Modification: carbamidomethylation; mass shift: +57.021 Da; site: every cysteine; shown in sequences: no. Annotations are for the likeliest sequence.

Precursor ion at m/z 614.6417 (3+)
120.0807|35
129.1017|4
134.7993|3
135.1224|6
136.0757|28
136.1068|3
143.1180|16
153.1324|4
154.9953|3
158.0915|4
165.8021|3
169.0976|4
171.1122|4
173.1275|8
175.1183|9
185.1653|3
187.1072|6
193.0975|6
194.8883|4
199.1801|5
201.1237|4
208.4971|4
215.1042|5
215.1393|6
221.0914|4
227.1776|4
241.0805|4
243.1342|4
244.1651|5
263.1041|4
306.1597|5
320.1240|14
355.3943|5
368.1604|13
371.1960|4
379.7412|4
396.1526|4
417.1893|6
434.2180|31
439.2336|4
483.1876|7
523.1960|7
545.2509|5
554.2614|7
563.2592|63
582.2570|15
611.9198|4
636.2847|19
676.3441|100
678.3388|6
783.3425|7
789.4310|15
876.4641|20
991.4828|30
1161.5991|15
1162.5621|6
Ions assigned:
175.1183,y1+
306.1597,y2+
434.2180,y3+
563.2592,y4+
676.3441,y5+
789.4310,y6+
876.4641,y7+
991.4828,y8+
1161.5991,y10+
215.1042,b2+
582.2570,b5+
158.0915,y1-NH3+
417.1893,y3-NH3+
545.2509,y4-H2O+
187.1072,a2+
554.2614,a5+
143.1180,internal-GI-CO
171.1122,internal-GI
173.1275,internal-SI-CO
193.0975,internal-GY-CO
199.1801,internal-IL-CO
201.1237,internal-SI
215.1393,internal-LE-CO
221.0914,internal-GY
227.1776,internal-IL
243.1342,internal-LE
263.1041,internal-DF
320.1240,internal-DFG
368.1604,internal-FGY
371.1960,internal-LEQ
483.1876,internal-DFGY
120.0807,imm. F
136.0757,imm. Y
Likeliest peptide: VDFGYVGIDSILEQMR (0.99)
PTMs: none | Monoisotopic mass: 1840.9029 Da | Mass error: +0.2 ppm | Matched intensity: 81% | Cleavages seen: 11 of 15 | From protein: Septin-9 (SEPTIN9, Q9UHD8) | Location: 274-289 | Precursor neutral mass: 1840.903 Da | Residues the ladder does not order: V1-D2, F3-Y5, G7-I8

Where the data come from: Organism(s): Homo sapiens. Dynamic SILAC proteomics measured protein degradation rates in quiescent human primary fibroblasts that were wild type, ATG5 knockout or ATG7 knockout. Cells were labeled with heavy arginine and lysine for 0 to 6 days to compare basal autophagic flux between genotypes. Peptide fragmentation: HCD.